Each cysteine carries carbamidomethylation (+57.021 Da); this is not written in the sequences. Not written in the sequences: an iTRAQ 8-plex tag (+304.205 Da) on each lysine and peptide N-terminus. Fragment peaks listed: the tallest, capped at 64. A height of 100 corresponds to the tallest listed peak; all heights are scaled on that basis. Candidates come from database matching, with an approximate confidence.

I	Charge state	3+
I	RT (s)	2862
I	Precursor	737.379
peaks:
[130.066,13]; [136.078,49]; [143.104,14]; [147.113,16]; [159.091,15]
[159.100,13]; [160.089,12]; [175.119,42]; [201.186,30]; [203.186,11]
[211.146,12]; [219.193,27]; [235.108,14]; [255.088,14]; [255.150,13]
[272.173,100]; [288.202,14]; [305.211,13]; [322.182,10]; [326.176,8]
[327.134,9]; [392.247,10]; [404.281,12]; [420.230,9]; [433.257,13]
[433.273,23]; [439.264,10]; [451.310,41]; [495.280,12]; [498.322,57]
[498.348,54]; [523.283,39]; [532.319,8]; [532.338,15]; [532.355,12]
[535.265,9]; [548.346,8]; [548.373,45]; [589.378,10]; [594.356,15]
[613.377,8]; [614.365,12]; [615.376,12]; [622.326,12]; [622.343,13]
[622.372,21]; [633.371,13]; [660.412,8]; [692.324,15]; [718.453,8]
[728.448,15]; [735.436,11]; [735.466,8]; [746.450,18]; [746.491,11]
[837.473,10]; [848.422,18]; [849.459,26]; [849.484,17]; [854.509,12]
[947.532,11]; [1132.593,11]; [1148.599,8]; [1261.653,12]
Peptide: QVTIWTDVDGVFSADPR, 0.90
Elemental formula: C92[13C]7H152N25[15N]O31
Bond coverage: 6 of 16
Fragment matches: 175.12 -> y1+ | 272.17 -> y2+ | 692.32 -> y6+ | 848.42 -> y8+ | 433.27 -> b1+ | 532.34 -> b2+ | 255.15 -> y2-NH3+ | 615.38 -> b3-H2O+ | 728.45 -> b4-H2O+ | 159.09 -> imm(W) | 305.21 -> cleaved tag

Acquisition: Sample source (organism): Arachis hypogaea. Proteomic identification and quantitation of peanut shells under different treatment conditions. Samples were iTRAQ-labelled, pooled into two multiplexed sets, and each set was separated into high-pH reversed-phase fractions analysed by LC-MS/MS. Sample conditions: run type: fraction series; material: shell; extract: high-pH reversed-phase peptide fraction; itraq channels: mixed treatment conditions. The protein sample was treated with trypsin for digestion. Measured on TripleTOF 5600.